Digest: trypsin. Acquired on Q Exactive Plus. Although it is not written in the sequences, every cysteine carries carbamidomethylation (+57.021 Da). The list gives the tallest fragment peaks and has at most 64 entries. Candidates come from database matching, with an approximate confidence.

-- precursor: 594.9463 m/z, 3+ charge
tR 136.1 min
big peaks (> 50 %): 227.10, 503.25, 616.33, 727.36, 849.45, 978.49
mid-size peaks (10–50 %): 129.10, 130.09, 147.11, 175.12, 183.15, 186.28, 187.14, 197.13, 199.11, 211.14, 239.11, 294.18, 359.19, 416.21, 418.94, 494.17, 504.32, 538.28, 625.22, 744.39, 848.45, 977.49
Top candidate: MTM[Oxidation]NMMGLLQLSGPDK
Chance of being right: 45%
Next best: M[Oxidation]TMNMMGLLQLSGPDK 35%; MTMNM[Oxidation]MGLLQLSGPDK 15%
These differ only in where the modification sits.
Peak labels, assuming the first:
y1 147.11
y3 359.19
y4 416.21
y5 503.25
y6 616.33
y7 744.39
b4 494.17
b5 625.22
y1-H2O 129.10
y1-NH3 130.09
y7-NH3 727.36